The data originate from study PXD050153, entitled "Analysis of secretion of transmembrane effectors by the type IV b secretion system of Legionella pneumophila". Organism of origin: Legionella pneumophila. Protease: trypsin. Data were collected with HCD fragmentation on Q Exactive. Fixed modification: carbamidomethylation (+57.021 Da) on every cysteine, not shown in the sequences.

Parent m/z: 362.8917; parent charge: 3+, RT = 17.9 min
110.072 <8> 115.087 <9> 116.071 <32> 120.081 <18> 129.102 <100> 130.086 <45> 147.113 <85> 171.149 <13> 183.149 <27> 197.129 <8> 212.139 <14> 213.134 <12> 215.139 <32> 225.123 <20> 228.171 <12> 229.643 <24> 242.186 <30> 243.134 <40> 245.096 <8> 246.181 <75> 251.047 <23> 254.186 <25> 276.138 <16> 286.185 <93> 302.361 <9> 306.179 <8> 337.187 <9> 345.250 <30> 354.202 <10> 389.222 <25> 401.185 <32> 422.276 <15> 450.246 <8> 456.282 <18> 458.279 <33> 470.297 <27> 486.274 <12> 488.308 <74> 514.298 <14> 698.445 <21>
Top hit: LKM[+15.9949]PIE[+14.0157]VVK
Probability: 0.90
Lower-ranked matches: none found
Theoretical neutral mass: 1085.6519 Da
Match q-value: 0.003
Measured neutral mass: 1085.653 Da
Order taken from the database: L1-K2
Peak identities:
110.072 <8>(?) 115.087 <9>(?) 116.071 <32>(?) 120.081 <18>(?) 129.102 <100>(y1-H2O) 130.086 <45>(y1-NH3) 147.113 <85>(y1) 171.149 <13>(?) 183.149 <27>(?) 197.129 <8>(?) 212.139 <14>(?) 213.134 <12>(?) 215.139 <32>(?) 225.123 <20>(?) 228.171 <12>(y2-H2O) 229.643 <24>(?) 242.186 <30>(b2) 243.134 <40>(?) 245.096 <8>(?) 246.181 <75>(y2) 251.047 <23>(?) 254.186 <25>(?) 276.138 <16>(?) 286.185 <93>(?) 302.361 <9>(?) 306.179 <8>(?) 337.187 <9>(?) 345.250 <30>(y3) 354.202 <10>(int. PIE[+14.0157]) 389.222 <25>(b3) 401.185 <32>(?) 422.276 <15>(b4-CH4SO) 450.246 <8>(?) 456.282 <18>(?) 458.279 <33>(a4) 470.297 <27>(y4-H2O) 486.274 <12>(b4) 488.308 <74>(y4) 514.298 <14>(?) 698.445 <21>(y6)